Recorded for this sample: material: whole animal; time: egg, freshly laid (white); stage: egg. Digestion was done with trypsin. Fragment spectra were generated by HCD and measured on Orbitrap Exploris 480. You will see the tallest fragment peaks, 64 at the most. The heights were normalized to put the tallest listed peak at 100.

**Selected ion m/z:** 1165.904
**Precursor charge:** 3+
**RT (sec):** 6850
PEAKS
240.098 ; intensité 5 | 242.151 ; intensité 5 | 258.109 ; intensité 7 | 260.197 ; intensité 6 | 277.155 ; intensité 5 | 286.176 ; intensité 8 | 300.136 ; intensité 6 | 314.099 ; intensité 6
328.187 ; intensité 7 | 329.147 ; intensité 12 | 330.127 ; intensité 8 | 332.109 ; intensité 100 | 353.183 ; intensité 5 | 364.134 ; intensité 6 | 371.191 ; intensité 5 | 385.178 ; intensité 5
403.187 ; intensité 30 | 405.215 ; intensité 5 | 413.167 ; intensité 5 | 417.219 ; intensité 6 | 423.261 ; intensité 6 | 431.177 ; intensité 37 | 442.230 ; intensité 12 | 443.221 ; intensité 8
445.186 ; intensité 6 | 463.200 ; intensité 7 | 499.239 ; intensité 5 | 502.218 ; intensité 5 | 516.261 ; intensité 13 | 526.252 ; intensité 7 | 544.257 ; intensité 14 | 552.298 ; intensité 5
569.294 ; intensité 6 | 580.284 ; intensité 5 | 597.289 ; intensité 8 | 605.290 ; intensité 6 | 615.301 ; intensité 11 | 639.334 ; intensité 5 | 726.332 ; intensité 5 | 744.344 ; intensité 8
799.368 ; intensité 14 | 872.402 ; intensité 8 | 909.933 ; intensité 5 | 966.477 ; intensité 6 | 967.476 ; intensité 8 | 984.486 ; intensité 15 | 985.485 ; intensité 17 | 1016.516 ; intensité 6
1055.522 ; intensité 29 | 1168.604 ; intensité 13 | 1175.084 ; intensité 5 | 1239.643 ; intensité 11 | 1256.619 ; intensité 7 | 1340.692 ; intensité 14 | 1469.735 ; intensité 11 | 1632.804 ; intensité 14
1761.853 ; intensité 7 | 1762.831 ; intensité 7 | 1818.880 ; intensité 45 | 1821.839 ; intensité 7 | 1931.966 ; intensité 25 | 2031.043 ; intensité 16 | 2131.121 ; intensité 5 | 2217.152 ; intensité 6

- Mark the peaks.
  [(240.098, "int(EQ-18)"), (242.151, "int(QL)"), (258.109, "int(EQ)"), (260.197, "y2"), (277.155, "int(LY)"), (286.176, "int(SVV)"), (314.099, "b3-18"), (328.187, "int(DVL)"), (329.147, "int(AEQ)"), (332.109, "b3"), (353.183, "int(EQL-18)"), (371.191, "int(EQL)"), (403.187, "a4"), (405.215, "int(QLY)"), (413.167, "b4-18"), (417.219, "int(MSVV)"), (423.261, "y3"), (431.177, "b4"), (442.230, "int(LAEQ)"), (526.252, "b5-18"), (544.257, "b5"), (552.298, "y4"), (597.289, "b6-18"), (615.301, "b6"), (639.334, "y5"), (726.332, "b7-18"), (744.344, "b7"), (799.368, "y6"), (872.402, "b8"), (909.933, "y15^2"), (966.477, "y16^2"), (967.476, "b9-18"), (984.486, "y7"), (985.485, "b9"), (1055.522, "y8"), (1168.604, "y9"), (1239.643, "y10"), (1340.692, "y11"), (1469.735, "y12"), (1632.804, "y13"), (1761.853, "y14"), (1818.880, "y15")]

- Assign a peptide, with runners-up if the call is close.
  1. TDDVLAEQLYMSVVIGEYETAIAK[Carbamidomethyl]C[Carbamidomethyl]SEYLK (prob. 90%)